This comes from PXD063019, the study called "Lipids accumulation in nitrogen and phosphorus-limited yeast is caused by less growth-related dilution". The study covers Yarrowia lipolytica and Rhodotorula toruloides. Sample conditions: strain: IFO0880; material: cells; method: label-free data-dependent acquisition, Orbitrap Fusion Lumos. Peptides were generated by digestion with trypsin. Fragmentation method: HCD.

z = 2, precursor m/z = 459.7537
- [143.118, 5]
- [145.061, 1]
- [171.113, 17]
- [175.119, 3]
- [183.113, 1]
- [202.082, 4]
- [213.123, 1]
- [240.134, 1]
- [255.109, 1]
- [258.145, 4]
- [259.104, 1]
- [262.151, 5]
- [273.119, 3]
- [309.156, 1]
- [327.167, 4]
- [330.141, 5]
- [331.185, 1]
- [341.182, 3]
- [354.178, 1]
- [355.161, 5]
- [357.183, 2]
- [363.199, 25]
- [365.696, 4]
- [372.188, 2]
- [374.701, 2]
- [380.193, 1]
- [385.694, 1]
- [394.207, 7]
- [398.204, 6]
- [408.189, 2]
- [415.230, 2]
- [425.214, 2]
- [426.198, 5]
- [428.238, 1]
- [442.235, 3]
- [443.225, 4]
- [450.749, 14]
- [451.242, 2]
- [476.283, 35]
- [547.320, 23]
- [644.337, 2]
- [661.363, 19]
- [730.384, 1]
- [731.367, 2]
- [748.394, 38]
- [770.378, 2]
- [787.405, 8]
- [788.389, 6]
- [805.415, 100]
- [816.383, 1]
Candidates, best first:
#1 IGSNALTSR (very strong)
Molecular formula: C37H67N13O14
Precursor mass error: -0.2 ppm
Bonds covered: 8 of 8
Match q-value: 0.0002
Measured neutral mass: 917.493 Da
Order not fixed by the main ion series: none
Peak labels: 143.12 is a2, 145.06 is internal GS, 171.11 is b2, 175.12 is y1, 202.08 is internal SN, 240.13 is b3-18, 255.11 is internal SNA-18, 258.15 is b3, 259.10 is internal GSN, 262.15 is y2, 273.12 is internal SNA, 330.14 is internal GSNA, 331.19 is y6^2, 354.18 is b4-18, 355.16 is b4-17, 363.20 is y3, 365.70 is y7-18^2, 372.19 is b4, 374.70 is y7^2, 394.21 is y8-18^2, 415.23 is a5, 425.21 is b5-18, 426.20 is b5-17, 443.23 is b5, 450.75 is precursor-18^2, 451.24 is precursor-17^2, 476.28 is y4, 547.32 is y5, 644.34 is y6-17, 661.36 is y6, 730.38 is y7-18, 731.37 is y7-17, 748.39 is y7, 787.41 is y8-18, 788.39 is y8-17, 805.42 is y8